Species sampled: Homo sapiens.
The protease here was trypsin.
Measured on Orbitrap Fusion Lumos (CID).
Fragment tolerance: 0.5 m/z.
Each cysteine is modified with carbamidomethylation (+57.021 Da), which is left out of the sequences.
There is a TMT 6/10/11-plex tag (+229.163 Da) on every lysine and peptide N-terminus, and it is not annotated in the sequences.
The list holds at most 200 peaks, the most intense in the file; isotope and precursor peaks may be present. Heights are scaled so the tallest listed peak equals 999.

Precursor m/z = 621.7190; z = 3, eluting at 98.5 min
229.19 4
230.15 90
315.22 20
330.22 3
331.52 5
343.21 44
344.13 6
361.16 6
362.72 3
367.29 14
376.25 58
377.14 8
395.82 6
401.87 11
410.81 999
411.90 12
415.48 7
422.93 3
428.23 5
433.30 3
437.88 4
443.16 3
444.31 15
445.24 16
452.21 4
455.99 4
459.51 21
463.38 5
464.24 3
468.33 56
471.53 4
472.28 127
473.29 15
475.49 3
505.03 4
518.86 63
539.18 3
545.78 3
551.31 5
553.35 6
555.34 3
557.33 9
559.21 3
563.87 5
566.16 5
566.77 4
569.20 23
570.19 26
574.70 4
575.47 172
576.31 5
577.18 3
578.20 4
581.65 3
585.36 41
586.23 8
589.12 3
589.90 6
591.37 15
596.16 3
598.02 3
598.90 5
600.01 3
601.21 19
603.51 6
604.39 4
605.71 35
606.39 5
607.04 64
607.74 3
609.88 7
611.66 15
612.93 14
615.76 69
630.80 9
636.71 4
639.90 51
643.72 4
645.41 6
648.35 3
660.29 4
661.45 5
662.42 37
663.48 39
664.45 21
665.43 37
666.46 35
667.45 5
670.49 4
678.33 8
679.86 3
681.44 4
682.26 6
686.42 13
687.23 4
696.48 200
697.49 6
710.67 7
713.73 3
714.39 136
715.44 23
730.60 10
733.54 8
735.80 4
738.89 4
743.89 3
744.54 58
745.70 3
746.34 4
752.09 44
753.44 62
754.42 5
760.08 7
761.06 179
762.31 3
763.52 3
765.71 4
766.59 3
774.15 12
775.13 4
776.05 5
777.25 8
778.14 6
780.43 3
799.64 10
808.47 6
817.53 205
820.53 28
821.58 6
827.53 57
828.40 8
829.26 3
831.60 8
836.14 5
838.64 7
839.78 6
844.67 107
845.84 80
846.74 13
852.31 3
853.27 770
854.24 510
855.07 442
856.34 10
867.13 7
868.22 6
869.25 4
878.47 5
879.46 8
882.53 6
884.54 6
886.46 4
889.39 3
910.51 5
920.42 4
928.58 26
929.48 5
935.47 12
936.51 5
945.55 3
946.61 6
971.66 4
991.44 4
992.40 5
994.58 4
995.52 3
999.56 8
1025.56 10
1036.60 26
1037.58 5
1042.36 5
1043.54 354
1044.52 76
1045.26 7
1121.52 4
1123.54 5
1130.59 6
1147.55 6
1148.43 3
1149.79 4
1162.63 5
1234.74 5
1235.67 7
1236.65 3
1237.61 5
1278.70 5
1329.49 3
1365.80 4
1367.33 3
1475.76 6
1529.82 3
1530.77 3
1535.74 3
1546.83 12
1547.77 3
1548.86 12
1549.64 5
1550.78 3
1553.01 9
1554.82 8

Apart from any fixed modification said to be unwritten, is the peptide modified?
No modification to report.

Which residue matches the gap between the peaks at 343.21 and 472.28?
A difference of 129.07 is observed; it matches glutamate (E), residue mass 129.04.

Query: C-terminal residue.
The residue is lysine (K).

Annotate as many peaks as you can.
376.25 y1 +K | 820.53 y3 +SK | 410.81 y3(2+) | 468.33 y4(2+) +D | 1036.60 y5 +T | 518.86 y5(2+) | 575.47 y6(2+) +I | 639.90 y7(2+) +E | 761.06 y9(2+) +EL | 343.21 b1 +L | 472.28 b2 +E | 585.36 b3 +L | 714.39 b4 +E | 827.53 b5 +I | 928.58 b6 +T | 1043.54 b7 +D | 744.54 b9(2+) +SK | 752.09 y9-18(2+) | 696.48 y8(2+) or b4-18 | 615.76 prec-18(3+) | 377.14 y1+i | 473.29 b2+i | 586.23 b3+i | 821.58 y3+i | 828.40 b5+i | 929.48 b6+i | 1037.58 y5+i | 1044.52 b7+i

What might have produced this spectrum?
LELEITDSKK (0.99)

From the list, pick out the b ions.
b1, b2, b3, b4, b5, b6, b7 and b9.